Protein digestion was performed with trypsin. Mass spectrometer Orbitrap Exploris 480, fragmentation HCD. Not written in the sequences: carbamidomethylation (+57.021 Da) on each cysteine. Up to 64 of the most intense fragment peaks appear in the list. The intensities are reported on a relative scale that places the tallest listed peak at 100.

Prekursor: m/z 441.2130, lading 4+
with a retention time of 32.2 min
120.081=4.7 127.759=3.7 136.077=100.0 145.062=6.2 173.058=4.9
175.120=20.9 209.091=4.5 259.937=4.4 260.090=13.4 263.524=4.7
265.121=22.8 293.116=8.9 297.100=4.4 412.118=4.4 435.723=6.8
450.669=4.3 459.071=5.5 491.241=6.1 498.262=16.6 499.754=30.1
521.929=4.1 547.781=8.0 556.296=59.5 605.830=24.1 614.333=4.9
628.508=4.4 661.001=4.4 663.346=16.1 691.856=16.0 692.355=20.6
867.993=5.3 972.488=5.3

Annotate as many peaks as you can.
{"175.120": "y1", "498.262": "y3", "435.723": "y6²⁺", "499.754": "y7²⁺", "556.296": "y8²⁺", "605.830": "y9²⁺", "663.346": "y10²⁺", "691.856": "y11²⁺", "293.116": "b2", "491.241": "y7-NH3²⁺", "547.781": "y8-NH3²⁺", "265.121": "a2", "145.062": "int SG", "173.058": "int GD", "260.090": "int SGD", "136.077": "Y immonium", "692.355": "y11²⁺ iso1"}

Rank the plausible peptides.
YESGDVLQRTDWHR (confident, 99%)

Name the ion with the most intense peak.
The ion observed at m/z 136.077 is Y immonium. It represents the immonium ion of tyrosine.